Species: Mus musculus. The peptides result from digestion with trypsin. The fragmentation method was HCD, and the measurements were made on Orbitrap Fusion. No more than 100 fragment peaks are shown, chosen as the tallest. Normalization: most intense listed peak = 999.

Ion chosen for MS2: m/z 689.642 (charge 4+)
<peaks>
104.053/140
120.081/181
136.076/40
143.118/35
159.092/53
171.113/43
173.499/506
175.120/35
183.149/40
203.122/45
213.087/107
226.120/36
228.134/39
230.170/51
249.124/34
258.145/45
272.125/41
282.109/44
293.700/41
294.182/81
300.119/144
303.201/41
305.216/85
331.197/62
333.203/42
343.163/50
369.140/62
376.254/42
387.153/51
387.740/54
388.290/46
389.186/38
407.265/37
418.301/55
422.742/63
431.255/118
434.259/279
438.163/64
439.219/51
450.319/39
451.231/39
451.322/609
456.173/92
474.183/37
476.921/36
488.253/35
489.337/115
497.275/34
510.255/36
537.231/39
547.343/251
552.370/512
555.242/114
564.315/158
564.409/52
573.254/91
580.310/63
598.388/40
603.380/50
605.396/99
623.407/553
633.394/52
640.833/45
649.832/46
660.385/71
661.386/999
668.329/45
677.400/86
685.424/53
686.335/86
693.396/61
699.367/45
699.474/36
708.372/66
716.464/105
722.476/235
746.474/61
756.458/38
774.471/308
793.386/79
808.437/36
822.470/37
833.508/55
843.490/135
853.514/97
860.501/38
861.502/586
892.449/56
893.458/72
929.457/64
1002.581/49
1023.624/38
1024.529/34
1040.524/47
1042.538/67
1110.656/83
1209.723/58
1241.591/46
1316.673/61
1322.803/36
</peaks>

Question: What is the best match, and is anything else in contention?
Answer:
* (+304.21)-EINLSPDSSSVIVSGLMVATK(+304.21) (high)

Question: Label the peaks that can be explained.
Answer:
451.322 y1 +K(+304.21)
552.370 y2 +T
623.407 y3 +A
722.476 y4 +V
853.514 y5 +M
1023.624 y7 +GL
1110.656 y8 +S
1209.723 y9 +V
1322.803 y10 +I
434.259 b1 +(+304.21)-E
547.343 b2 +I
661.386 b3 +N
774.471 b4 +L
861.502 b5 +S
605.396 y3-H2O
303.201 y3-H2O 2+
756.458 b4-H2O
843.490 b5-H2O
1316.673 b10-H2O
633.394 a3
746.474 a4
833.508 a5
143.118 int(GL-CO)
171.113 int(GL)
213.087 int(PD)
228.134 int(IN)
258.145 int(SGL)
282.109 int(SPD-H2O)
300.119 int(SPD)
387.153 int(SPDS)
389.186 int(SGLM)
474.183 int(PDSSS)
573.254 int(PDSSSV)
104.053 M immonium
305.216 tag ion

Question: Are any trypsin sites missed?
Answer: No, none.